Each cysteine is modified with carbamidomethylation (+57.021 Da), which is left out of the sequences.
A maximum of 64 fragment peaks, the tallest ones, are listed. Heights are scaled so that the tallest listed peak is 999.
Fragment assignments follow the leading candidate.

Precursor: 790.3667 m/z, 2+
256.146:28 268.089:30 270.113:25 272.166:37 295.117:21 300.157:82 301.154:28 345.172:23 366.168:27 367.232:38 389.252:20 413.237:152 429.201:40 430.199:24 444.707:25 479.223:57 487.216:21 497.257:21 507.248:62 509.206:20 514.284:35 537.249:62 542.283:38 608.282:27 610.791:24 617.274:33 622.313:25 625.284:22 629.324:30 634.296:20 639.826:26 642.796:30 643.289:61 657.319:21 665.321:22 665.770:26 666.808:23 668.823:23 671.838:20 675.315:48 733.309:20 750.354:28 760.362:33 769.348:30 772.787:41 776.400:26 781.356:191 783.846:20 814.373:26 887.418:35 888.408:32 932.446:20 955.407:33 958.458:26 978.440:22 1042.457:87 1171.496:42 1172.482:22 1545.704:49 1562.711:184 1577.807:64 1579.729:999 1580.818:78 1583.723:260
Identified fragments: 750.354 [y_6], 887.418 [y_7 +H], 537.249 [y_8(2+) +W], 675.315 [y_10(2+) +LY], 507.248 [b_4], 666.808 [y_10-NH3(2+)], 781.356 [precursor-H2O(2+)], 1579.729 [precursor]
Rank 1: ETLYWHENFGQR - 90%
Chemical formula: C72H98N20O21
Precursor mass error: -1.7 ppm
Explained intensity: 38%
Cleavages seen: 4 of 11
Order not shown by the fragments: E1-T2, L3-Y4, E7-R12

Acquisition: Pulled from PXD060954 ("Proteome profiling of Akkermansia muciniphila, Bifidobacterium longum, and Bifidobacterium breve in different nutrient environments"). Source species: Akkermansia muciniphila ATCC BAA-835. Conditions of this sample: strain: ATCC BAA-835; treatment: monoculture; medium: BHI base medium; material: cell pellet; time: 24 h. Digestion of the proteins employed trypsin. Instrument = timsTOF Pro.